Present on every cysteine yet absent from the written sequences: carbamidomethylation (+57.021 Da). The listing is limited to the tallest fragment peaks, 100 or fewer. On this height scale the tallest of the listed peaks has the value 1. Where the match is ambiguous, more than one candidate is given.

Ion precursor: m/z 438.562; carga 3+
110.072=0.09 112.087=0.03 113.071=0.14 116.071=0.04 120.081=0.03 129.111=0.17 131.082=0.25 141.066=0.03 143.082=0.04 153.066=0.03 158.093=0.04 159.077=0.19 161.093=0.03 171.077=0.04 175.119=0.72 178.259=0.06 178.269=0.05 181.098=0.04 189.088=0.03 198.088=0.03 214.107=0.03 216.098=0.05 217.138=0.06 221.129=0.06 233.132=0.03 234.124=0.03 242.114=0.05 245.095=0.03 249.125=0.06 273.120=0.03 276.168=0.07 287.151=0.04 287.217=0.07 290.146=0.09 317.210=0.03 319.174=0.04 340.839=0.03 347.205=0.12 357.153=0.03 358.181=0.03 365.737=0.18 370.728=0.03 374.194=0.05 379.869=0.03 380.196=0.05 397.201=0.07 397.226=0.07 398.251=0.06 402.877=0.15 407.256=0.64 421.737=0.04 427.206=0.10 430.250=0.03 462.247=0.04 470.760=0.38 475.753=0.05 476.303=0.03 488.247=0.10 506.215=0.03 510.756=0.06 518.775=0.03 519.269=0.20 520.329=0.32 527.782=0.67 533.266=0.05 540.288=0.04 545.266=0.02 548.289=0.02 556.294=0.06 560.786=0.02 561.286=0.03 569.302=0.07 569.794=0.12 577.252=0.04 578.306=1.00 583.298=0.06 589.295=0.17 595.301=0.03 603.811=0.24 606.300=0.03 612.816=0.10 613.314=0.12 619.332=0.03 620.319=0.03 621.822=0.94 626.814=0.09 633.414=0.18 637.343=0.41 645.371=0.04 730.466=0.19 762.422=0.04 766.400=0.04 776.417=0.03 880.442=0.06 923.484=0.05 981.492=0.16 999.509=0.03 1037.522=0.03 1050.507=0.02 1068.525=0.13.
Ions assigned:
ion	m/z
y1 +R	175.119
y2 +D	290.146
y3 +H	427.206
y3 2+	214.107
y4 +L	540.288
y5 +P	637.343
y5 2+	319.174
y6 2+ +R	397.226
y7 2+ +F	470.760
y8 2+ +N	527.782
y9 2+ +T	578.306
y10 2+ +S	621.822
b2 +AS	159.077
y1-NH3	158.093
y2-NH3	273.120
y5-H2O	619.332
y5-NH3	620.319
y6-NH3	776.417
y7-NH3	923.484
y7-NH3 2+	462.247
y8-NH3	1037.522
y8-H2O 2+	518.775
y8-NH3 2+	519.269
y9-H2O 2+	569.302
y9-NH3 2+	569.794
y10-H2O 2+	612.816
y10-NH3 2+	613.314
b2-H2O	141.066
b3-H2O	242.114
a2	131.082
internal ST-CO	161.093
internal ST-H2O	171.077
internal ST	189.088
internal TN-H2O	198.088
internal TN	216.098
imm. H	110.072
imm. R-NH3	112.087
imm. F	120.081
Peptide: ASTNFRPLHDR
Est. probability: 99%
PTMs: none; Formula: C56H88N20O17; Monoisotopic mass: 1312.6636 Da; Cleavages seen: 10 of 10; Protein match: Co-chaperonin GroES (groESch1, Q2KBZ6)

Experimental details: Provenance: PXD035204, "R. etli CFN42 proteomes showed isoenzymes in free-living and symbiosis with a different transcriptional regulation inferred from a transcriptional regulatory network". Sample origin: Rhizobium etli CFN 42. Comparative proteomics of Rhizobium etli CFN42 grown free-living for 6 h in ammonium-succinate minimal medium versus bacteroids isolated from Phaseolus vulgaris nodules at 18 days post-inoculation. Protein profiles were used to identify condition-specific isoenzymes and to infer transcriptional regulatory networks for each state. The sample: strain: CFN42; material: free-living cells; setting: free-living culture; time: 6 h growth; medium: minimal medium with ammonium chloride and succinate. Proteolysis was carried out with trypsin. Instrument and fragmentation method: LTQ, HCD.